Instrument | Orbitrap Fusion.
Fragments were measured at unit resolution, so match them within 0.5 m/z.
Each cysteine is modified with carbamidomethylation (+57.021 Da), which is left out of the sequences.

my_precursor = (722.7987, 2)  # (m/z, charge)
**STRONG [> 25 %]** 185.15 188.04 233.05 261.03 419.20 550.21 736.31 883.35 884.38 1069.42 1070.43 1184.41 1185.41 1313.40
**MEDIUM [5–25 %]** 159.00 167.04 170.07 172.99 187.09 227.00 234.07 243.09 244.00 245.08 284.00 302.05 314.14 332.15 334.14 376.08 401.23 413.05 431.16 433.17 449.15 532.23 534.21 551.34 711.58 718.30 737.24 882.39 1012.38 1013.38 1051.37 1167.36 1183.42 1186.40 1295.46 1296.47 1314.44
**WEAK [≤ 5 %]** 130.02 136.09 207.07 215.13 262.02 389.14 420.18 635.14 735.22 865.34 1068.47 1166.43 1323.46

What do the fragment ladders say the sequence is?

Precursor (2+) at m/z 722.7987: neutral mass 1443.583 Da.

y series read C-terminus first; origin at water plus a proton (19.018):
y 185.15: +166.13 = an open gap
y 332.15: +147.00 = F
y 419.20: +87.05 = S
y 550.21: +131.01 = M
y 736.31: +186.10 = W
y 883.35: +147.04 = F
y 1012.38: +129.03 = E
y 1069.42: +57.04 = G
y 1184.41: +114.99 = D
y 1313.40: +128.99 = E
Between the last y ion and the whole peptide (MH+): 131.19 = M

The b ions, taken from the N-terminus, build up from a proton (1.007):
b2 261.03: +260.02 = possibly E + M, or F + L/I, or L/I + M(+15.99), or P + Y
b3 376.08: +115.05 = D
b4 433.17: +57.09 = G

The steps fix MEDGEFWMSF[166.13], where a mass stands for residues that they leave open.

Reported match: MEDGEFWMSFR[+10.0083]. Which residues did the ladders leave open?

Gap 166.13 -> R[+10.0083] (166.109)
The peptide's calculated mass is 1443.583 Da.

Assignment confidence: 0.99
Peak identities: imm W at 159.00 | y1-H2O at 167.04 | y1 at 185.15 | a2 at 233.05 | b2-H2O at 243.09 | b2-NH3 at 244.00 | b2 at 261.03 | y2-H2O at 314.14 | y2 at 332.15 | b3 at 376.08 | y3-H2O at 401.23 | y3 at 419.20 | y3 isotope at 420.18 | b4 at 433.17 | y4-H2O at 532.23 | a5 at 534.21 | y4 at 550.21 | y4 isotope at 551.34 | y5-H2O at 718.30 | y5 at 736.31 | y5 isotope at 737.24 | y6-H2O at 865.34 | y6 at 883.35 | y6 isotope at 884.38 | y7 at 1012.38 | y7 isotope at 1013.38 | y8-H2O at 1051.37 | y8 at 1069.42 | y8 isotope at 1070.43 | y9-H2O at 1166.43 | y9-NH3 at 1167.36 | y9 at 1184.41 | y9 isotope at 1185.41 | y10-H2O at 1295.46 | y10 at 1313.40 | y10 isotope at 1314.44